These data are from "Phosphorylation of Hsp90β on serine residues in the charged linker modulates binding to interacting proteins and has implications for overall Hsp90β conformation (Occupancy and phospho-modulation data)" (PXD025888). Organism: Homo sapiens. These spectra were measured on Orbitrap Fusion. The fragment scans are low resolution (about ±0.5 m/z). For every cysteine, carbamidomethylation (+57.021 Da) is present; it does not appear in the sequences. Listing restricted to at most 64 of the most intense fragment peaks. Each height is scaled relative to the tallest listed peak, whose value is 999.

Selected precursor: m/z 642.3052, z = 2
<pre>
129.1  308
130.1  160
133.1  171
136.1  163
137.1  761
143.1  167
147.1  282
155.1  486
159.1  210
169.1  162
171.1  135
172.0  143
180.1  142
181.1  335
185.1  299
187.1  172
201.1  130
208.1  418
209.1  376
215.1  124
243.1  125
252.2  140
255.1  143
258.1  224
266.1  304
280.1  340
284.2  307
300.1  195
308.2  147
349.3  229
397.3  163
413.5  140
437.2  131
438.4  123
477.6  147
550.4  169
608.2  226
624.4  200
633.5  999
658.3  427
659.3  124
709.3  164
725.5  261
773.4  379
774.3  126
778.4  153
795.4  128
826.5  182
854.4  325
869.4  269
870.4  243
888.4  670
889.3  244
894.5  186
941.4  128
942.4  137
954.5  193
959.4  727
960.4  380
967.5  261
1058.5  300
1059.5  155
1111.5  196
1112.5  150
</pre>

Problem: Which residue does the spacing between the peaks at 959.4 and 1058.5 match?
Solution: gap=99.1; residue=valine (V); residue mass=99.1

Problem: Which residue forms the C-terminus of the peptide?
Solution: Residue: lysine (K).

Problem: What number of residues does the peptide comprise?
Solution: The peptide is 11 residues long.

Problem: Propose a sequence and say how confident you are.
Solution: QPVADDTCLEK(+8) (prob. 99%)

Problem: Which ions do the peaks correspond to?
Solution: y1-18 at 137.1 | y1 at 155.1 | b2-18 at 208.1 | y2-18 at 266.1 | y2 at 284.2 | b3-17 at 308.2 | y3 at 397.3 | b6-18 at 608.2 | parent-18^2 at 633.5 | y5 at 658.3 | y5 13C at 659.3 | b7-18 at 709.3 | y6 at 773.4 | y6 13C at 774.3 | b8-18 at 869.4 | y7 at 888.4 | y7 13C at 889.3 | y8-18 at 941.4 | y8-17 at 942.4 | y8 at 959.4 | y8 13C at 960.4 | y9 at 1058.5 | y9 13C at 1059.5 | b10-18 at 1111.5

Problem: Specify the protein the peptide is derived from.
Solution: Integrator complex assembly factor BRAT1 (BRAT1, Q6PJG6), residues 21 to 31.

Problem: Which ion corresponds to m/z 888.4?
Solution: The ion at m/z 888.4 is y7, corresponding to the last 7 residues (DDTCLEK), charge 1+.

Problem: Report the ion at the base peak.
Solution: m/z 633.5 is identified as parent-18^2, representing the whole peptide after loss of water.

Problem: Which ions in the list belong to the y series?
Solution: y1, y2, y3, y5, y6, y7, y8 and y9.